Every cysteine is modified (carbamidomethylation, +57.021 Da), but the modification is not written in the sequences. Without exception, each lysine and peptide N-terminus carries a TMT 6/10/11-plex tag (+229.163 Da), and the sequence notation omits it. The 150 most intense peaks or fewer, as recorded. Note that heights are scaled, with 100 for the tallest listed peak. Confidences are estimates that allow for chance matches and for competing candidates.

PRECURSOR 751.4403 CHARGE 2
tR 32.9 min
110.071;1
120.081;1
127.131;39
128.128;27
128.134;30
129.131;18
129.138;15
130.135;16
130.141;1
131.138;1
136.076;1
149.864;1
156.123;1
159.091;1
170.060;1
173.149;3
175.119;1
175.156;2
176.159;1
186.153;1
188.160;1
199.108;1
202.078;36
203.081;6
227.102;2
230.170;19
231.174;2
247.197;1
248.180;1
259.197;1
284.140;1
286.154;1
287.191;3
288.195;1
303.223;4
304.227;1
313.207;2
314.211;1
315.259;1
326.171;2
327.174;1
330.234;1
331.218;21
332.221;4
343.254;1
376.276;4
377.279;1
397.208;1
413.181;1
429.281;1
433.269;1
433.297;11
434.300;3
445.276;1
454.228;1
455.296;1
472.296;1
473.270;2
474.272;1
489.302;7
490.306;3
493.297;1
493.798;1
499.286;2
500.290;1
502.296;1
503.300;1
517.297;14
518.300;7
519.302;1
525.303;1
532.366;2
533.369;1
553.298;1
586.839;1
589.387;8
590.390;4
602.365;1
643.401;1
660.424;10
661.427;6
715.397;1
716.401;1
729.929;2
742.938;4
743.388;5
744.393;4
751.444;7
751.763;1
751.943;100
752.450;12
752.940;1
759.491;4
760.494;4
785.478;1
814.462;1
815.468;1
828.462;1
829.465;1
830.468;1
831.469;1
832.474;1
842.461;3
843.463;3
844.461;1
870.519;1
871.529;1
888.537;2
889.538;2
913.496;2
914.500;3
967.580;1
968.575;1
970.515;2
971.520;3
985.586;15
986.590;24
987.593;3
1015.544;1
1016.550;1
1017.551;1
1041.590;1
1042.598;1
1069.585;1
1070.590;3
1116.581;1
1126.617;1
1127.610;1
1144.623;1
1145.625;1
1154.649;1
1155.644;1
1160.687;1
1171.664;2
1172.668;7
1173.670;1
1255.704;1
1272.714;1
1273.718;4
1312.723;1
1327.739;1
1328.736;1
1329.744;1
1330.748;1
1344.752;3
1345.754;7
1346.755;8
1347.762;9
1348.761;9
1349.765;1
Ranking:
- TWPEVAGVGK: very high, 99%
Mass error: -3.0 ppm
Matched intensity: 55%
Cleavages seen: 9 of 9
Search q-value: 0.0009
Precursor neutral mass: 1500.866 Da
Cleavage: one end was not made by the enzyme
What each peak is:
376.276: y1
433.297: y2
532.366: y3
589.387: y4
660.424: y5
759.491: y6
888.537: y7
985.586: y8
493.297: y8^2
1171.664: y9
331.218: b1
517.297: b2
743.388: b4
842.461: b5
913.496: b6
970.515: b7
1069.585: b8
1126.617: b9
643.401: y5-NH3
870.519: y7-H2O
967.580: y8-H2O
1154.649: y9-NH3
499.286: b2-H2O
303.223: a1
489.302: a2
715.397: a4
814.462: a5
1041.590: a8
751.444: parent^2
199.108: int(PE-CO)
227.102: int(PE)
284.140: int(WP)
326.171: int(PEV)
397.208: int(PEVA)
413.181: int(WPE)
454.228: int(PEVAG)
553.298: int(PEVAGV)
159.091: imm W
230.170: tag ion
127.131: reporter ion
128.128: reporter ion
128.134: reporter ion
129.131: reporter ion
129.138: reporter ion
130.135: reporter ion
130.141: reporter ion
131.138: reporter ion
231.174: tag ion+i
304.227: a1+i
327.174: int(PEV)+i
332.221: b1+i
377.279: y1+i
434.300: y2+i
490.306: a2+i
500.290: b2-H2O+i
518.300: b2+i
519.302: b2+2i
533.369: y3+i
590.390: y4+i
661.427: y5+i
716.401: a4+i
744.393: b4+i
760.494: y6+i
815.468: a5+i
871.529: y7-H2O+i
889.538: y7+i
1155.644: y9-NH3+i

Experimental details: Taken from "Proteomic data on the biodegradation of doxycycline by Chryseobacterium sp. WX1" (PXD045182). The analysed material came from Chryseobacterium sp. P567. Sample conditions: strain: WX1; material: cells; time: 24 h; medium: doxycycline degradation medium. Peptides were generated by digestion with trypsin. The instrument in this experiment was Orbitrap Exploris 480; ions were fragmented by HCD.